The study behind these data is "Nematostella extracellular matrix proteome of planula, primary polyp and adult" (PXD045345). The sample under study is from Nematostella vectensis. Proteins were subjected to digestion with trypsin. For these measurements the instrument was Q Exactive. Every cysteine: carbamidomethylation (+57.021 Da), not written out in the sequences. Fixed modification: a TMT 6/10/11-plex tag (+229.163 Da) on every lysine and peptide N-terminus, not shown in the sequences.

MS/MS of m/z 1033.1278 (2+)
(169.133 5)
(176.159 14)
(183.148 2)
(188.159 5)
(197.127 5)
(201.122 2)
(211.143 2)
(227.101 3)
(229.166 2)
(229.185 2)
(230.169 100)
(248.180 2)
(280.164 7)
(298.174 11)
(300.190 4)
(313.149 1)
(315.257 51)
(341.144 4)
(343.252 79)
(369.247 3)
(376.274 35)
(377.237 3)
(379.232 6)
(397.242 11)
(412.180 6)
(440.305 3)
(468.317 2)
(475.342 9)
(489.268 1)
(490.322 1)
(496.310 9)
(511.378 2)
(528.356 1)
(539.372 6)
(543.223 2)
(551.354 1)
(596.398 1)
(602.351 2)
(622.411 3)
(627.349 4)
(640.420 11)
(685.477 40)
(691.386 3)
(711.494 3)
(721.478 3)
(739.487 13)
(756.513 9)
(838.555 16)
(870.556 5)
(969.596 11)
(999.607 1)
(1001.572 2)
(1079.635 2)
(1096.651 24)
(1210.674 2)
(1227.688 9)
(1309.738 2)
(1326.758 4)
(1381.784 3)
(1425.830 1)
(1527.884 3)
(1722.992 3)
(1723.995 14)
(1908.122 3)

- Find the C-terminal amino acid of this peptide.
  It is lysine (K).

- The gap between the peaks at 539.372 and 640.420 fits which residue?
  The gap equals 101.048 and corresponds to threonine (T), which has a residue mass of 101.048.

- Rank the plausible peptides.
  IPVTVVMPENAPLVK 99%

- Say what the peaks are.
  - whole tag, 230.169
- b1, 343.252
- a1, 315.257
- y4, 685.477
- y1, 376.274
- y8, 1096.651
- b6, 838.555
- b5, 739.487
- b4, 640.420
- internal-PVT, 298.174
- b7, 969.596
- internal-PVTV, 397.242
- internal-PVTVV, 496.310
- y2, 475.342
- y5, 756.513
- y9, 1227.688
- internal-PVT-H2O, 280.164
- b3, 539.372
- internal-PENA, 412.180
- internal-PV, 197.127
- y6, 870.556
- internal-PV-CO, 169.133
- internal-PEN, 341.144
- y10, 1326.758
- internal-VTV, 300.190
- internal-PVTVVM, 627.349
- y14, 1722.992
- a5, 711.494
- b2, 440.305
- internal-PE, 227.101
- b5-H2O, 721.478
- b4-H2O, 622.411
- internal-VT, 201.122
- internal-PL, 211.143
- a3, 511.378
- internal-PL-CO, 183.148
- b10, 1309.738
- y9-NH3, 1210.674
- y11, 1425.830
- y7, 999.607

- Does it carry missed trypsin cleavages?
  Zero missed sites.